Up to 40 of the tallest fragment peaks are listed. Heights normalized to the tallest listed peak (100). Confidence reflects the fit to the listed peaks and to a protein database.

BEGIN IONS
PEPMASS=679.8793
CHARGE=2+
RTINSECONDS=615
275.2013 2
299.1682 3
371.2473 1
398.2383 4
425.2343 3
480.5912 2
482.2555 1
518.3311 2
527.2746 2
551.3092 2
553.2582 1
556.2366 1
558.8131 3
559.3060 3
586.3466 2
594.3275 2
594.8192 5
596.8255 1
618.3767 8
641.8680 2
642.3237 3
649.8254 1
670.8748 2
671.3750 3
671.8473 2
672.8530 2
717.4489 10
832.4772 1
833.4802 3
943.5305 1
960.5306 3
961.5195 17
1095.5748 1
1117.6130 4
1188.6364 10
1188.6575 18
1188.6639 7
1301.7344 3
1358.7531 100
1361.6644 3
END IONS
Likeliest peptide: GLAGVEN(deam)VTELKK (0.99)
Modifications: deamidation on N7
Formula: C59H103N15O21
Monoisotopic mass: 1357.7453 Da
Precursor error: -0.9 ppm
Explained intensity: 74%
Bonds covered: 8 of 12
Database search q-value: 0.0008
Peaks accounted for: 299.1682 b4; 398.2383 b5; 527.2746 b6; 559.3060 y10++; 594.8192 y11++; 618.3767 y5; 670.8748 precursor-H2O++; 671.3750 precursor-NH3++; 717.4489 y6; 832.4772 y7; 961.5195 y8; 1117.6130 y10; 1188.6575 y11; 1301.7344 y12; 1358.7531 precursor

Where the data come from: Derived from Homo sapiens. Digest: trypsin. Acquisition details: instrument timsTOF Pro, fragmentation CID.